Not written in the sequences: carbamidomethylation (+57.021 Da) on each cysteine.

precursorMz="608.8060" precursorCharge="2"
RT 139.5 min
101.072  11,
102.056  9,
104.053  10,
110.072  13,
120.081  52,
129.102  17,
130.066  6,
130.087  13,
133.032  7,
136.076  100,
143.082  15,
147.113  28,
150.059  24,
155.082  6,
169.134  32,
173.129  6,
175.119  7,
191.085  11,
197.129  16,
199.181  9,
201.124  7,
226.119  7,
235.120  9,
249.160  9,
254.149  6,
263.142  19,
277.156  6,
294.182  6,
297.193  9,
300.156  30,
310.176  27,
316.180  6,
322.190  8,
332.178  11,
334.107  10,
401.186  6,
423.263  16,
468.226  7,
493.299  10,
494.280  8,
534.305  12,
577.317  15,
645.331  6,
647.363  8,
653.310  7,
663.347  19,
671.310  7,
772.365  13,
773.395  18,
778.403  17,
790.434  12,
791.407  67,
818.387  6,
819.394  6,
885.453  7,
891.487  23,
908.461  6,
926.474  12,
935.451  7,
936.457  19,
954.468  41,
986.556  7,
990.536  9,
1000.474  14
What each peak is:
101.072 → imm(Q)
102.056 → imm(E)
104.053 → imm(M)
110.072 → imm(H)
136.076 → imm(Y)
150.059 → y1
235.120 → b2
263.142 → y2
316.180 → b3-H2O
332.178 → b6++
534.305 → b5
645.331 → b6-H2O
663.347 → b6
773.395 → b7-H2O
791.407 → b7
926.474 → a8
936.457 → b8-H2O
954.468 → b8
Sequences that fit: {"HPVSLEQYLM": "firm, 99%"}
Modifications: none
Elemental formula: C55H85N13O16S
Mass error: +1.4 ppm
Cleavages seen: 6 of 9
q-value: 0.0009
Cleavage: one end was not made by the enzyme
Order taken from the database: H1-P2, V3-L5

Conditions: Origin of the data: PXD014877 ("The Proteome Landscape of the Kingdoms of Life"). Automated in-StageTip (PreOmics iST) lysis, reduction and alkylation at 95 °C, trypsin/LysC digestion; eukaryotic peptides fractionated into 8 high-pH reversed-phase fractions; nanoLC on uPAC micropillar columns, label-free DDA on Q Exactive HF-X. The sample: organism: Gallus gallus; fraction: high-pH fraction 7. The proteins were cleaved with trypsin. Fragment ions were generated by HCD.